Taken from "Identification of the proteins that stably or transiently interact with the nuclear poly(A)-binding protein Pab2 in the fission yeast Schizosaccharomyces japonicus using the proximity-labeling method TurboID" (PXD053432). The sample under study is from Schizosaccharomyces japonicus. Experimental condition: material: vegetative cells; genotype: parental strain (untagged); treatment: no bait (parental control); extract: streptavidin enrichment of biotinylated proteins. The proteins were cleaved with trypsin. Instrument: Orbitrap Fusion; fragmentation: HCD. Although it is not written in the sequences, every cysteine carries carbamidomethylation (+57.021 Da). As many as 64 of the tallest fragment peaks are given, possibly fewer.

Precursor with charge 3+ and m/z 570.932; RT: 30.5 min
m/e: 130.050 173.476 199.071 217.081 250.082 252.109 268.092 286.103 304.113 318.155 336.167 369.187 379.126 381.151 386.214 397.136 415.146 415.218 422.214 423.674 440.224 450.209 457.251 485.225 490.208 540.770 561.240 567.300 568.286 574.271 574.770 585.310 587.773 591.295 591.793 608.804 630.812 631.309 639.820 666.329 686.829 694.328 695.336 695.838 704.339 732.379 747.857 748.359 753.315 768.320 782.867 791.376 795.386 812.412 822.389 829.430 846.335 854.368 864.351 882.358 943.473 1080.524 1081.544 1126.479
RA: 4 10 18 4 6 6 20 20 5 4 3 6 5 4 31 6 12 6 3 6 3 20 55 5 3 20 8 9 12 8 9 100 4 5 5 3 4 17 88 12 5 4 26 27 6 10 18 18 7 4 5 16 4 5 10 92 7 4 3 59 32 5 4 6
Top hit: [+42.0106]-SSSEPTHNPFQAPNR
Match confidence: high
Elemental formula: C72H107N23O26
Protein: Reticulon-like protein (rtn1, B6JZ25)
Residues: 2-16
Measured neutral mass: 1709.774 Da
Fragment ions: 386.214 = y3, 457.251 = y4, 585.310 = y5, 732.379 = y6, 829.430 = y7, 415.218 = y7 2+, 943.473 = y8, 1080.524 = y9, 540.770 = y9 2+, 591.295 = y10 2+, 639.820 = y11 2+, 704.339 = y12 2+, 747.857 = y13 2+, 791.376 = y14 2+, 130.050 = b1, 217.081 = b2, 304.113 = b3, 768.320 = b7, 882.358 = b8, 490.208 = b9 2+, 1126.479 = b10, 369.187 = y3-NH3, 440.224 = y4-NH3, 568.286 = y5-NH3, 630.812 = y11-H2O 2+, 631.309 = y11-NH3 2+, 695.336 = y12-H2O 2+, 782.867 = y14-NH3 2+, 199.071 = b2-H2O, 286.103 = b3-H2O, 415.146 = b4-H2O, 864.351 = b8-H2O, 854.368 = a8, 252.109 = internal HN, 318.155 = internal PTH-H2O, 336.167 = internal PTH, 450.209 = internal PTHN, 694.328 = internal PTHNPF, 591.793 = y10 2+ isotope, 695.838 = y12-H2O 2+ isotope, 748.359 = y13 2+ isotope